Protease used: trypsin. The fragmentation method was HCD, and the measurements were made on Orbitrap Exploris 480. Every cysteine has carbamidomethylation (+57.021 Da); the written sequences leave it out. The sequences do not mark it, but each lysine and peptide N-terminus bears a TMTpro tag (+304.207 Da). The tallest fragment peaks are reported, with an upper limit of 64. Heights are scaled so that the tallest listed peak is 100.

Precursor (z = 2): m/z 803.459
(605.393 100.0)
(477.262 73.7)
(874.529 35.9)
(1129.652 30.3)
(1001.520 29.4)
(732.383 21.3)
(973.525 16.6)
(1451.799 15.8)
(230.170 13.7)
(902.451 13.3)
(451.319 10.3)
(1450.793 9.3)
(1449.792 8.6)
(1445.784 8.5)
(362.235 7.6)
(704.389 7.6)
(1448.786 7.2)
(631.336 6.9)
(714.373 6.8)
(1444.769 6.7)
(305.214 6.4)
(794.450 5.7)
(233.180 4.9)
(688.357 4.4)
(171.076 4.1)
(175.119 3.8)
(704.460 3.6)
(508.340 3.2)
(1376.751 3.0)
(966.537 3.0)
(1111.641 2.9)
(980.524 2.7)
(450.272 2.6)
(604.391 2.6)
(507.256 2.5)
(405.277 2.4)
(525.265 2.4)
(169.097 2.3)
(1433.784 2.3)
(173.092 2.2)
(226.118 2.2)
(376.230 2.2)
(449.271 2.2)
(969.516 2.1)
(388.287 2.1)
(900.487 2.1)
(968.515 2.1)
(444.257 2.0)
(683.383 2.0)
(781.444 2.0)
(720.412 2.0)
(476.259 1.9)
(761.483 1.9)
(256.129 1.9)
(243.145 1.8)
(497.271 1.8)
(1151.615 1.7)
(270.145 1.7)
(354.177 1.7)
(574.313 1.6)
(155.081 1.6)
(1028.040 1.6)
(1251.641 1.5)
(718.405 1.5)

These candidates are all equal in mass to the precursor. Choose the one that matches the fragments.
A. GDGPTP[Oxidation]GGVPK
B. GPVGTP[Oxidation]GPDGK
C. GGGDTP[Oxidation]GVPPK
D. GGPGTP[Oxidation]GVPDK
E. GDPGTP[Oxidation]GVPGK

E, sequence GDPGTP[Oxidation]GVPGK. The b and y ion matches total 10 for A, 5 for B, 2 for C, 2 for D and 14 for E.

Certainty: 90%
Peak labels:
155.081  internal PG
171.076  internal P[Oxidation]G
256.129  internal PGT
270.145  internal P[Oxidation]GV
305.214  cleaved tag
362.235  b1
449.271  a2
451.319  y1
477.262  b2
508.340  y2
525.265  internal PGTP[Oxidation]GV
574.313  b3
605.393  y3
631.336  b4
704.389  a5
704.460  y4
714.373  b5-H2O
732.383  b5
761.483  y5
794.450  precursor-H2O++
874.529  y6
902.451  b7
973.525  a8
1001.520  b8
1111.641  y9-H2O
1129.652  y9